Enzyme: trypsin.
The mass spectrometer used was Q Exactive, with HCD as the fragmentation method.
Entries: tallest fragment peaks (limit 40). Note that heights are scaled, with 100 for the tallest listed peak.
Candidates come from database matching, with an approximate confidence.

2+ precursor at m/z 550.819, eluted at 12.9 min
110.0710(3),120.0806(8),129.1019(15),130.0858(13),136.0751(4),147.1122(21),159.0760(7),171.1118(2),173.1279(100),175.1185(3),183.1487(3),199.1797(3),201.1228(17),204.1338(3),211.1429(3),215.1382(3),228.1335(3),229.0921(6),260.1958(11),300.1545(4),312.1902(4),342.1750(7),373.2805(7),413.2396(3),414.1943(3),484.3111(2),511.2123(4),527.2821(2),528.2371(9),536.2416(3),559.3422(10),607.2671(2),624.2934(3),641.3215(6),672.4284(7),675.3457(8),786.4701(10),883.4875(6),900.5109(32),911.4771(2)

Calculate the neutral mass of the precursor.
The calculation (m/z − 1.00728) × 2 returns 1099.623 Da.

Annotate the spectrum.
  147.1122 y1 +K
  260.1958 y2 +I
  373.2805 y3 +L
  559.3422 y4 +E(+57.02)
  672.4284 y5 +L
  786.4701 y6 +N
  900.5109 y7 +N
  201.1228 b2 +SL
  129.1019 y1-H2O
  130.0858 y1-NH3
  883.4875 y7-NH3
  173.1279 a2
  228.1335 internal LN
  229.0921 internal NN
  300.1545 internal LE(+57.02)
  342.1750 internal LNN
  413.2396 internal LE(+57.02)L
  414.1943 internal NLE(+57.02)
  527.2821 internal NLE(+57.02)L
  528.2371 internal NNLE(+57.02)

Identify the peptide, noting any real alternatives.
SLNNLE(+57.02)LIK
Certainty: 0.90

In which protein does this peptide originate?
Major vault protein beta (mvpB, P54659, Dictyostelium discoideum), residues 761 to 769.